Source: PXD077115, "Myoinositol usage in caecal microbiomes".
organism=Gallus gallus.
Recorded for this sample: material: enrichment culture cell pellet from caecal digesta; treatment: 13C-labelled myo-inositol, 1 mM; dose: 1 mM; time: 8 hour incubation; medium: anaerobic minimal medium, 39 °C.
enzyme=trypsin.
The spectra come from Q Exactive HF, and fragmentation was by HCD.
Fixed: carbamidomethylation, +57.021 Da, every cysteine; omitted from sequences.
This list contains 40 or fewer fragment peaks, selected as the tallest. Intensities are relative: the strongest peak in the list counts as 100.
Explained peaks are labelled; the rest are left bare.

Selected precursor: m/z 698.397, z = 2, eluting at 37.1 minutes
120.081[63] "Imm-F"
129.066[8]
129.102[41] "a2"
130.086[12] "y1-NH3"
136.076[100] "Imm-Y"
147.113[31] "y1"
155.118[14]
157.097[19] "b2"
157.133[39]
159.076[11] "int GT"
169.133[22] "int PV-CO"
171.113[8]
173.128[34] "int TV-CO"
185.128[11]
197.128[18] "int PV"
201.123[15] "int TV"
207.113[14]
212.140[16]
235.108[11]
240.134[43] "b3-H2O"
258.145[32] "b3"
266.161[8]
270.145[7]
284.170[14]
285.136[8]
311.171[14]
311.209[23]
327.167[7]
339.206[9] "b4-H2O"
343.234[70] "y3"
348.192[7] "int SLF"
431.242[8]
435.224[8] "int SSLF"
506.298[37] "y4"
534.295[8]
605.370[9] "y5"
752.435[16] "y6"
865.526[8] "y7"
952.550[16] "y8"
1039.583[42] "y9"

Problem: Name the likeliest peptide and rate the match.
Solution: VGTVSSLFVYPVK
Chance of being right: 99%

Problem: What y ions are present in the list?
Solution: y1, y3, y4, y5, y6, y7, y8 and y9.

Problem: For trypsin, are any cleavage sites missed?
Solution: There are none.

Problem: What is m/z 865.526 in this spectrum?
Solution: The m/z 865.526 peak is y7, meaning the last 7 residues (LFVYPVK), charge 1+.